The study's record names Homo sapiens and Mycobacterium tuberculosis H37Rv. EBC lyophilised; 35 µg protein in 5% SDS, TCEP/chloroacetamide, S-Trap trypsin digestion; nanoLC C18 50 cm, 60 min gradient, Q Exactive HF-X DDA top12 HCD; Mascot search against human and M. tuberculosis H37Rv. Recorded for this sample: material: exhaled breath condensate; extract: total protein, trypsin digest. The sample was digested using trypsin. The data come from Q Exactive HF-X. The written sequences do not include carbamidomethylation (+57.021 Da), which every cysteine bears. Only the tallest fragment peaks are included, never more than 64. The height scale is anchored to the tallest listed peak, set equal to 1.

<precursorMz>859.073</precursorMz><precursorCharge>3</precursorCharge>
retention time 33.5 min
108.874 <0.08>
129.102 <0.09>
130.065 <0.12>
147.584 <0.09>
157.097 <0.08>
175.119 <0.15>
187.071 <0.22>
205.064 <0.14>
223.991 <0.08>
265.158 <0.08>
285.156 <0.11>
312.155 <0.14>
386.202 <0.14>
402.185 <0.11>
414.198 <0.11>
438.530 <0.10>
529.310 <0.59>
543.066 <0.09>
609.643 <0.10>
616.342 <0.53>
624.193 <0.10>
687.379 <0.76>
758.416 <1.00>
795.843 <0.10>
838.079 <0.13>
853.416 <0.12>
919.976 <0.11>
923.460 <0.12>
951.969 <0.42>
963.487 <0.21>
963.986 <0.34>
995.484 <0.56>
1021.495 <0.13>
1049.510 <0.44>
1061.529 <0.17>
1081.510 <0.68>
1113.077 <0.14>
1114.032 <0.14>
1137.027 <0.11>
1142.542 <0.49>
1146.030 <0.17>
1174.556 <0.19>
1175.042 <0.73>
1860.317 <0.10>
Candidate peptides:
1. AGVGEGDSGGVERDDIGM(ox)VAASPVASR (prob. 0.90)
Modified residues: oxidation on M18
Molecular formula: C103H171N33O42S
Calculated monoisotopic mass: 2574.1980 Da
Explained intensity: 69%
Bonds covered: 10 of 26
Source protein: ESX-3 secretion system protein EccA3 (eccA3, P9WPI3)
Organism: Mycobacterium tuberculosis
Order not fixed by the main ion series: A1-G4, G6-D7, G10-V19, P23-S26
Labelled peaks:
108.874 <0.08> <unknown>
129.102 <0.09> <int GV-28>
130.065 <0.12> <unknown>
147.584 <0.09> <unknown>
157.097 <0.08> <int GV>
175.119 <0.15> <y(1)>
187.071 <0.22> <int GE>
205.064 <0.14> <int GM(ox)>
223.991 <0.08> <unknown>
265.158 <0.08> <y(5)^2>
285.156 <0.11> <b(4)>
312.155 <0.14> <unknown>
386.202 <0.14> <a(5)>
402.185 <0.11> <unknown>
414.198 <0.11> <b(5)>
438.530 <0.10> <unknown>
529.310 <0.59> <y(5)>
543.066 <0.09> <unknown>
609.643 <0.10> <unknown>
616.342 <0.53> <y(6)>
624.193 <0.10> <unknown>
687.379 <0.76> <y(7)>
758.416 <1.00> <y(8)>
795.843 <0.10> <unknown>
838.079 <0.13> <unknown>
853.416 <0.12> <unknown>
919.976 <0.11> <y(19)-64^2>
923.460 <0.12> <y(18)^2>
951.969 <0.42> <y(19)^2>
963.487 <0.21> <y(20)-64^2>
963.986 <0.34> <y(20)-64^2 isotope>
995.484 <0.56> <y(20)^2>
1021.495 <0.13> <unknown>
1049.510 <0.44> <y(22)-64^2>
1061.529 <0.17> <unknown>
1081.510 <0.68> <y(22)^2>
1113.077 <0.14> <unknown>
1114.032 <0.14> <y(23)-64^2>
1137.027 <0.11> <y(23)-18^2>
1142.542 <0.49> <unknown>
1146.030 <0.17> <y(23)^2>
1174.556 <0.19> <unknown>
1175.042 <0.73> <unknown>
1860.317 <0.10> <unknown>